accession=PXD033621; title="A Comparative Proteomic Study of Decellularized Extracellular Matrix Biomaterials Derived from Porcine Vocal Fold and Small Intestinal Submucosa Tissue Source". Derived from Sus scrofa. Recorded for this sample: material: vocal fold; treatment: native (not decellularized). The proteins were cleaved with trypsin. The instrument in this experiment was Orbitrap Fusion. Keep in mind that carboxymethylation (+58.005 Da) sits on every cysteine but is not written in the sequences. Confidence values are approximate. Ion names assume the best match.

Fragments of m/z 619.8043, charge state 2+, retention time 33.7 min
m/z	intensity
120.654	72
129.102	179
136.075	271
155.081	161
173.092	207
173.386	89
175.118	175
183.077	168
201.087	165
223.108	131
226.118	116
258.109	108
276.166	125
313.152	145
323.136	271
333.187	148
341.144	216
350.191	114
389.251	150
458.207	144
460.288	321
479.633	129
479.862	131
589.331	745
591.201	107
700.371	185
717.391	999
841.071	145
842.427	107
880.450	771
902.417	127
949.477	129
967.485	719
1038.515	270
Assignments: 717.391 = y6, 880.450 = y7, 589.331 = y5, 967.485 = y8, 460.288 = y4, 136.075 = Imm-Y, 1038.515 = y9, 341.144 = b4-H2O, 173.092 = a2, 175.118 = y1, 183.077 = b2-H2O, 201.087 = b2, 389.251 = y3, 949.477 = y8-H2O, 276.166 = y2, 350.191 = y6-H2O^2+, 258.109 = int QE
Best hit: EAASYQEALTR
Posterior probability: 99%
Modifications: none
Elemental formula: C52H83N15O20
Theoretical neutral mass: 1237.5939 Da
Mass error: +0.1 ppm
Bonds covered: 9 of 10
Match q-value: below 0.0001
Measured neutral mass: 1237.594 Da
Order taken from the database: E1-A2